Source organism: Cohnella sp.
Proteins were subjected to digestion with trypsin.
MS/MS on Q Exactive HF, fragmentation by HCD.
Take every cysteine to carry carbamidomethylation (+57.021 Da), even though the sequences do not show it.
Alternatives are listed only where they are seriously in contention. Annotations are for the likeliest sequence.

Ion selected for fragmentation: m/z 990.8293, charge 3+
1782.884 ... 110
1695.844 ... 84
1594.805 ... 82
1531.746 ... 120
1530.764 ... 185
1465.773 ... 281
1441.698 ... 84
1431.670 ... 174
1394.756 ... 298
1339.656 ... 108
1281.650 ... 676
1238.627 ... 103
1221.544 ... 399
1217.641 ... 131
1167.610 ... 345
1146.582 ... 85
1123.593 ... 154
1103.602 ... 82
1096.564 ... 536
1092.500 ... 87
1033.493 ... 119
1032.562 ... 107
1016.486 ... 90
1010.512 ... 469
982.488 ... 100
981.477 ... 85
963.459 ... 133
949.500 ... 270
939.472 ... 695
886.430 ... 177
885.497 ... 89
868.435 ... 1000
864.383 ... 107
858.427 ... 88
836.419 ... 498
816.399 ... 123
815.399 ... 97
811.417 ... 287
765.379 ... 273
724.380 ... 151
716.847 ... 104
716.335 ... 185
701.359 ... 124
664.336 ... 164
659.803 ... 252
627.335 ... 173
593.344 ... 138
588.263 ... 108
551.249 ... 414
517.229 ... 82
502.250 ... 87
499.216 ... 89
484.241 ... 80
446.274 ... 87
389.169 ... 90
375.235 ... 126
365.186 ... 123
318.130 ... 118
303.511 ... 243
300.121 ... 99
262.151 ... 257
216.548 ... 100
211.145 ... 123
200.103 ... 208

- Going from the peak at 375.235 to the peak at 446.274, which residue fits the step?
  The distance between the peaks is 71.039, which fits the residue mass of alanine (A), 71.037.

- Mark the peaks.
  262.151  y2+ +SR
375.235  y3+ +I
446.274  y4+ +A
593.344  y5+ +F
724.380  y6+ +M
811.417  y7+ +S
868.435  y8+ +G
939.472  y9+ +A
1010.512  y10+ +A
1123.593  y11+ +L
1238.627  y12+ +D
1339.656  y13+ +T
864.383  b7+
963.459  b8+ +V
1092.500  b9+ +E
1221.544  b10+ +E
659.803  b11++ +P
1431.670  b12+ +I
716.335  b12++
1530.764  b13+ +V
816.399  b14++ +T
1016.486  b18++
200.103  int. AAG
211.145  int. PI
300.121  int. TTD-H2O
318.130  int. TTD
627.335  int. PIVTTD

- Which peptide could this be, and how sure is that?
  YDYVSHVVEEPIVTTDLAAGSMFAISR
Assignment confidence: very strong, 99%

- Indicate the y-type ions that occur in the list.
  y2, y3, y4, y5, y6, y7, y8, y9, y10, y11, y12 and y13.

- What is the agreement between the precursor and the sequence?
  The calculated m/z is 990.8233, so the error is +6.1 ppm.

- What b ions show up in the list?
  b7, b8, b9, b10, b11, b12, b13, b14 and b18.

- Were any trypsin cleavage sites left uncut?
  Missed cleavages: none.